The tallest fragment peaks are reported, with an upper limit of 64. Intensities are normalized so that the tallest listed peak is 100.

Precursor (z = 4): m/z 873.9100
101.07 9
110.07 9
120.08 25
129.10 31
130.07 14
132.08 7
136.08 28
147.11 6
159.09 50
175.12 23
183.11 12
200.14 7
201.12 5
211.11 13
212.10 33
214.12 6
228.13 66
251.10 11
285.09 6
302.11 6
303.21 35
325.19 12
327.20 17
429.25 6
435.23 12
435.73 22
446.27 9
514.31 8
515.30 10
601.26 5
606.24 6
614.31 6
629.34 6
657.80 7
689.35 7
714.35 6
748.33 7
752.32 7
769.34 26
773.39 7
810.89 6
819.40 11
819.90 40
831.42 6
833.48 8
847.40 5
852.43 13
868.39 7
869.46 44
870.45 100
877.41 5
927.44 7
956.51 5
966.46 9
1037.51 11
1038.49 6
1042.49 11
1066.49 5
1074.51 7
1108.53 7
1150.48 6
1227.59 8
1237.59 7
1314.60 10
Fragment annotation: 175.12 -> y1 | 303.21 -> y2 | 515.30 -> y4 | 629.34 -> y5 | 773.39 -> y7 | 870.45 -> y8 | 435.73 -> y8++ | 1042.49 -> y10 | 1314.60 -> y13 | 657.80 -> y13++ | 714.35 -> y14++ | 819.90 -> y16++ | 927.44 -> y18++ | 1066.49 -> y20++ | 228.13 -> b2 | 327.20 -> b3 | 852.43 -> y8-H2O | 810.89 -> y16-H2O++ | 211.11 -> b2-NH3 | 200.14 -> a2 | 183.11 -> LS-H2O internal | 201.12 -> LS internal | 212.10 -> NP internal | 214.12 -> NV internal | 302.11 -> WD internal | 325.19 -> PNL internal | 101.07 -> imm. Q | 120.08 -> imm. F | 136.08 -> imm. Y | 159.09 -> imm. W
Best hit: LNVFKNDQDTWDYTNPNLSGQGDPGSNPN[+0.9840]KR 70%; or LNVFKNDQDTWDYTNPNLSGQGDPGSN[+0.9840]PNKR 30%
Neutral mass: 3491.611 Da

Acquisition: Sample species: Homo sapiens. Sample details: material: peripheral blood mononuclear cells; treatment: untreated control; extract: nuclear proteins; method: Q Exactive LC-MS/MS. The digestion used trypsin. Note that fragmentation was by HCD.